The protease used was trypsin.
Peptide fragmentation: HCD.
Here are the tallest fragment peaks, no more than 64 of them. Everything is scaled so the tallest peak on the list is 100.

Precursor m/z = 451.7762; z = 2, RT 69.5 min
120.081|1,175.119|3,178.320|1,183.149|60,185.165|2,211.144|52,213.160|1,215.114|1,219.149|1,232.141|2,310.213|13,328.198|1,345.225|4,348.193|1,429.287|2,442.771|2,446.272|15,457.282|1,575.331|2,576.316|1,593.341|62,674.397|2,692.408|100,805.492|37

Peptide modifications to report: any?
No modification to report.

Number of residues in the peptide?
It contains 8 residues.

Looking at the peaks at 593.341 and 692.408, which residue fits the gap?
Observed difference: 99.067. Matching residue: valine (V). Residue mass: 99.068.

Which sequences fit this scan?
PLVFTLGR (very strong, 99%)

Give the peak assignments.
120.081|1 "Imm-F",175.119|3 "y1+",178.320|1 "?",183.149|60 "a2+",185.165|2 "int. LV-CO",211.144|52 "b2+",213.160|1 "int. LV",215.114|1 "y2-NH3+",219.149|1 "?",232.141|2 "y2+",310.213|13 "b3+",328.198|1 "y3-NH3+",345.225|4 "y3+",348.193|1 "int. VFT",429.287|2 "a4+",442.771|2 "precursor-H2O++",446.272|15 "y4+",457.282|1 "b4+",575.331|2 "y5-H2O+",576.316|1 "y5-NH3+",593.341|62 "y5+",674.397|2 "y6-H2O+",692.408|100 "y6+",805.492|37 "y7+"

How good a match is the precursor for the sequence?
Calculated m/z 451.7765 implies an error of -0.8 ppm.

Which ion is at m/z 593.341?
At m/z 593.341 the ion is y5+, which denotes the last 5 residues (FTLGR), charge 1+.

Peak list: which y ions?
y1, y2, y3, y4, y5, y6 and y7.

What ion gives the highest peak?
The m/z 692.408 peak is y6+, meaning the last 6 residues (VFTLGR), charge 1+.